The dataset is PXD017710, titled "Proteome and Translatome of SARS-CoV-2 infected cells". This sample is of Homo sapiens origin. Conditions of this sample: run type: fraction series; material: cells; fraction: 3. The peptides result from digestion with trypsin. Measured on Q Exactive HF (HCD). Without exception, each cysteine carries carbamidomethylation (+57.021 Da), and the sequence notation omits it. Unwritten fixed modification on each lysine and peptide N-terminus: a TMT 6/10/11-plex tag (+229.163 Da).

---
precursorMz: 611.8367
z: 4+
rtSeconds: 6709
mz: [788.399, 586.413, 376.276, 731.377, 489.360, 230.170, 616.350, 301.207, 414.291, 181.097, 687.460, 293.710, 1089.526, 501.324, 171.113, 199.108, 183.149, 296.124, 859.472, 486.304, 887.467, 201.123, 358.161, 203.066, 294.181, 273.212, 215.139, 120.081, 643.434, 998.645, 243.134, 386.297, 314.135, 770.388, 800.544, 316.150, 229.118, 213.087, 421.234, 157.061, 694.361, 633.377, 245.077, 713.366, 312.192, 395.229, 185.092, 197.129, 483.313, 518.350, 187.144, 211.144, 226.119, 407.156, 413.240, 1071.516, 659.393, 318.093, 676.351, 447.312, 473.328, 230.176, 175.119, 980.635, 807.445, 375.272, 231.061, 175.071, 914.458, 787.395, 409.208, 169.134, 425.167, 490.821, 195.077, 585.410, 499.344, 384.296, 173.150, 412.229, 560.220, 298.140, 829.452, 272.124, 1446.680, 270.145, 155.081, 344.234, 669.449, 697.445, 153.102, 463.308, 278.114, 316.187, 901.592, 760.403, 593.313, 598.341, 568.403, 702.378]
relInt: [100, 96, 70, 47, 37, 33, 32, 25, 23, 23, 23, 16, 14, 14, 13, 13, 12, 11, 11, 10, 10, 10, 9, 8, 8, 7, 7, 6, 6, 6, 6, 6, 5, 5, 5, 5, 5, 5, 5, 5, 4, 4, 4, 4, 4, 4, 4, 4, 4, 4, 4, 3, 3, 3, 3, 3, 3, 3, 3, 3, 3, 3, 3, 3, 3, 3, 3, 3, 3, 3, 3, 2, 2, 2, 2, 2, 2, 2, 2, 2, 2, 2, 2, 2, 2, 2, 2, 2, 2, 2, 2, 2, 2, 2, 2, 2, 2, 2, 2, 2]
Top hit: ALSDDGVSDLEDPTLTPLK
Match confidence: secure
Alternative assignments: -
Calculated monoisotopic mass: 2443.3099 Da | Precursor mass error: +3.2 ppm | Bond coverage: 15 of 18 | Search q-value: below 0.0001 | Source protein: Gasdermin-E (GSDME, O60443) | Measured neutral mass: 2443.318 Da
Identified fragments:
- y1, 376.28
- y2, 489.36
- y3, 586.41
- y3²⁺, 293.71
- y4, 687.46
- y4²⁺, 344.23
- y5, 800.54
- y6, 901.59
- y7, 998.65
- b1, 301.21
- b2, 414.29
- b3, 501.32
- b4, 616.35
- b5, 731.38
- b6, 788.40
- b7, 887.47
- b9, 1089.53
- b12, 1446.68
- y3-H2O, 568.40
- y4-H2O, 669.45
- y7-H2O, 980.64
- y7-H2O²⁺, 490.82
- b3-H2O, 483.31
- b4-H2O, 598.34
- b5-H2O, 713.37
- b6-H2O, 770.39
- b9-H2O, 1071.52
- a1, 273.21
- a2, 386.30
- a3, 473.33
- a6, 760.40
- a7, 859.47
- internal-PT-CO, 171.11
- internal-SD-CO, 175.07
- internal-PT-H2O, 181.10
- internal-PL-CO, 183.15
- internal-DP-CO, 185.09
- internal-TL-CO, 187.14
- internal-TL-H2O, 197.13
- internal-PT, 199.11
- internal-LS, 201.12
- internal-SD, 203.07
- internal-PL, 211.14
- internal-DP, 213.09
- internal-TL, 215.14
- internal-DL, 229.12
- internal-DD, 231.06
- internal-LE, 243.13
- internal-ED, 245.08
- internal-DGV, 272.12
- internal-PTL-H2O, 294.18
- internal-DPT-H2O, 296.12
- internal-LSD-H2O, 298.14
- internal-PTL, 312.19
- internal-DPT, 314.14
- internal-LSD, 316.15
- internal-TLT, 316.19
- internal-SDD, 318.09
- internal-DLE, 358.16
- internal-PTLT, 413.24
- tag ion, 230.17